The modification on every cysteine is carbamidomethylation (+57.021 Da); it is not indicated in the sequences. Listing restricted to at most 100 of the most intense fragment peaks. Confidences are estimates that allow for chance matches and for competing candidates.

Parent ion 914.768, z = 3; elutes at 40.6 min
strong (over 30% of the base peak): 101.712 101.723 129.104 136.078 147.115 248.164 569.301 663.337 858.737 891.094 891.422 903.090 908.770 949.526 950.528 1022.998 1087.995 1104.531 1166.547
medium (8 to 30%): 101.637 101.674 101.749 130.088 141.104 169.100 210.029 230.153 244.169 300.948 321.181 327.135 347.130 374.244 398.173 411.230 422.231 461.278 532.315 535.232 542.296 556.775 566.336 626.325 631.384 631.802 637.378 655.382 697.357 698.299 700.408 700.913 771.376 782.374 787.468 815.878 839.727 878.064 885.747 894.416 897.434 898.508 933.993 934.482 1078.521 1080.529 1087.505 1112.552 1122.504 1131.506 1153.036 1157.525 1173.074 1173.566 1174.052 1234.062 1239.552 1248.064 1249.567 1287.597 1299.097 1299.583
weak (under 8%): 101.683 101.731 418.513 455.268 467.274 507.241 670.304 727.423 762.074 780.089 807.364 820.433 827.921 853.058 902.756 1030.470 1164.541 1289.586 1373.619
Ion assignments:
147.115 → y1 +K
248.164 → y2 +T
411.230 → y3 +Y
569.301 → y5 +SA
1112.552 → y10
556.775 → y10 2+
663.337 → y12 2+ +GR
771.376 → y14 2+ +SE
827.921 → y15 2+ +L
1022.998 → y19 2+
1104.531 → y20 2+ +Y
1173.074 → y21 2+ +H
839.727 → y23 3+ +GD
1287.597 → y24 2+ +G
858.737 → y24 3+
169.100 → b2 +AP
398.173 → b5 +GGD
535.232 → b6 +H
698.299 → b7 +Y
815.878 → b16 2+
1087.505 → b21 2+
1166.547 → b23 2+ +SA
1248.064 → b24 2+ +Y
129.104 → y1-H2O
130.088 → y1-NH3
230.153 → y2-H2O
1164.541 → y21-NH3 2+
807.364 → b16-NH3 2+
1122.504 → b22-NH3 2+
1157.525 → b23-H2O 2+
1239.552 → b24-NH3 2+
1289.586 → b25-H2O 2+
141.104 → a2
507.241 → a6
670.304 → a7
908.770 → precursor-H2O 3+
327.135 → internal PGGD
136.078 → imm(Y)
Suggested sequence: APGGDHYSTMALSEGRPPAYDSAYTK
ID confidence: fairly confident
Next best: none in contention
Modifications: none
Observed mass: 2741.282 Da

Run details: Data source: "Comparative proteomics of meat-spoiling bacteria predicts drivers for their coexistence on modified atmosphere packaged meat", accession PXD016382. Digestion of the proteins employed trypsin. Spectra were acquired by HCD fragmentation; the instrument was Q Exactive HF-X.